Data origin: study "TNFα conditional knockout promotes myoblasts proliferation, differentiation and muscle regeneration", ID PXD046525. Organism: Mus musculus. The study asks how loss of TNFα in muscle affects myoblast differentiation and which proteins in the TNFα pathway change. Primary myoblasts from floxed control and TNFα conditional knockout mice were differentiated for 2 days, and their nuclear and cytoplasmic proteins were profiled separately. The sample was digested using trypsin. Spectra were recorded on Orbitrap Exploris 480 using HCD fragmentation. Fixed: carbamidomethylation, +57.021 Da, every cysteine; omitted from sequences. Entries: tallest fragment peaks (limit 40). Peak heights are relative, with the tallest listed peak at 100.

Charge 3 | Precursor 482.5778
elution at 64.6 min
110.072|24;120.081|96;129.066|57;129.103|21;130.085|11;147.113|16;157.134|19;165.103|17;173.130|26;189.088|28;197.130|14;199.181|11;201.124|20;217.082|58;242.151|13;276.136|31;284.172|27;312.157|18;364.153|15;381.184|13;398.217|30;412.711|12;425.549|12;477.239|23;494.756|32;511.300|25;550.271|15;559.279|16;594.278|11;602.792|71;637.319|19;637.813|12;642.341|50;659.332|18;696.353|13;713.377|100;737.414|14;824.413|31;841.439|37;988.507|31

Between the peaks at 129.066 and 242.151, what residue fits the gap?
A difference of 113.085 is observed; it matches leucine or isoleucine (L/I), residue mass 113.084.

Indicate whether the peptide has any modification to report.
None to report.

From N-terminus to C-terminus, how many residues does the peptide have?
Residues: 13.

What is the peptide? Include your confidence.
GALSEFQAMLNHK
Match probability: 99%

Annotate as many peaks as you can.
immonium H 110.072
immonium F 120.081
b2 129.066
y1-H2O 129.103
y1-NH3 130.085
y1 147.113
internal LS-CO 173.130
internal SE-CO 189.088
internal LS 201.124
internal SE 217.082
b3 242.151
internal FQ 276.136
y2 284.172
internal SEF 364.153
y3 398.217
y7-NH3++ 412.711
internal LSEF 477.239
y8++ 494.756
y4 511.300
y9-H2O++ 550.271
y9++ 559.279
y10-NH3++ 594.278
y10++ 602.792
y5 642.341
y11++ 659.332
y6-NH3 696.353
y6 713.377
y7-NH3 824.413
y7 841.439
y8 988.507

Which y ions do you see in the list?
y1, y2, y3, y4, y5, y6, y7, y8, y9, y10 and y11.

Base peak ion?
The ion observed at m/z 713.377 is y6. It represents the last 6 residues (AMLNHK), charge 1+.